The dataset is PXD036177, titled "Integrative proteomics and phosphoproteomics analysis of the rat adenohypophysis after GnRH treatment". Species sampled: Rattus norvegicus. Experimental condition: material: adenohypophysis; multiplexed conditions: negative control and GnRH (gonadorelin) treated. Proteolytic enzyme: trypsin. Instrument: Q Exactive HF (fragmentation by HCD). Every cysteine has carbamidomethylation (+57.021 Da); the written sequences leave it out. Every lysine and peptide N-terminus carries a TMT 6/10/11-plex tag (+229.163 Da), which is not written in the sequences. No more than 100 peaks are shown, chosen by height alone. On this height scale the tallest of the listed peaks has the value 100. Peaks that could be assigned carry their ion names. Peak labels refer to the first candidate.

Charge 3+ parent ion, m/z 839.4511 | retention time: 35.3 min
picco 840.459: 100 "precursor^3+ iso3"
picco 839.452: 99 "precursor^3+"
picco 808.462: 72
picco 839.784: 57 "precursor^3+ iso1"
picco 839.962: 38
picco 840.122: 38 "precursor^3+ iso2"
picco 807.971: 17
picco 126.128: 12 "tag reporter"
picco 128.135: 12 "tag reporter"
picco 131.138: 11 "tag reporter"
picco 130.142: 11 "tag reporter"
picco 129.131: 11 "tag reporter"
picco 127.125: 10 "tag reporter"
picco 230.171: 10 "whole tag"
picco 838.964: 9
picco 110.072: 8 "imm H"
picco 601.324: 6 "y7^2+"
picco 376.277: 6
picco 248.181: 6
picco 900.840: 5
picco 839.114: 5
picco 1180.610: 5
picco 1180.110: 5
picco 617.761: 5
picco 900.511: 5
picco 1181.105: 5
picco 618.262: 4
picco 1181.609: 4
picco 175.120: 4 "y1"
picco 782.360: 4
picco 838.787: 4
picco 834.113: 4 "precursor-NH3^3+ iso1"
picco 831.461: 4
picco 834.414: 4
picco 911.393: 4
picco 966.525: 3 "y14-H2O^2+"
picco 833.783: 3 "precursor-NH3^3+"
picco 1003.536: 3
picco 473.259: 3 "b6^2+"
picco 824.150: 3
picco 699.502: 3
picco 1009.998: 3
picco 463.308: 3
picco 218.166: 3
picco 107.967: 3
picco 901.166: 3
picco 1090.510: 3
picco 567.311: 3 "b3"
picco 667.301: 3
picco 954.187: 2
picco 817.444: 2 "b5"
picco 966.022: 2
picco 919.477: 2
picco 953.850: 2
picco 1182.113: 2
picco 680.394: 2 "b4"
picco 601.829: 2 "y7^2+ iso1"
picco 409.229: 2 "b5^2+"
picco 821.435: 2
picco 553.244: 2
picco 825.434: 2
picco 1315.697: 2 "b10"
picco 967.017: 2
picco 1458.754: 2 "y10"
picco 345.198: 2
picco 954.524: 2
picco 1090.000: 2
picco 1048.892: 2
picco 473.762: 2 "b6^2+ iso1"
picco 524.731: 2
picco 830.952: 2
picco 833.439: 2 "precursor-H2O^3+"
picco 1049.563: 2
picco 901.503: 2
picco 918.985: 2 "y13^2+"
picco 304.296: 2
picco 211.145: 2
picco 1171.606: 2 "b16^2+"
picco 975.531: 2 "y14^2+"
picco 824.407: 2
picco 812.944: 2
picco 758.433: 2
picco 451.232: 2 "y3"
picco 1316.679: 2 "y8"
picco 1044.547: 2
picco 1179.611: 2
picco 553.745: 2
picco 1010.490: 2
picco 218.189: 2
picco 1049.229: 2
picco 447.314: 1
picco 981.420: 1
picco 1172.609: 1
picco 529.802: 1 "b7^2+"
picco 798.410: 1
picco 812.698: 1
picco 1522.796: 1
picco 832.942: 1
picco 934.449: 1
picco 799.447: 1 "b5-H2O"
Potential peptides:
1) AQ[Deamidated]HLHQLAADTYKEFER [high, 98%]
Modifications: deamidation on Q2
Calculated monoisotopic mass: 2515.3225 Da
Precursor mass error: +3.6 ppm
Explained intensity: 59%
Bonds covered: 9 of 16
Organism: Rattus norvegicus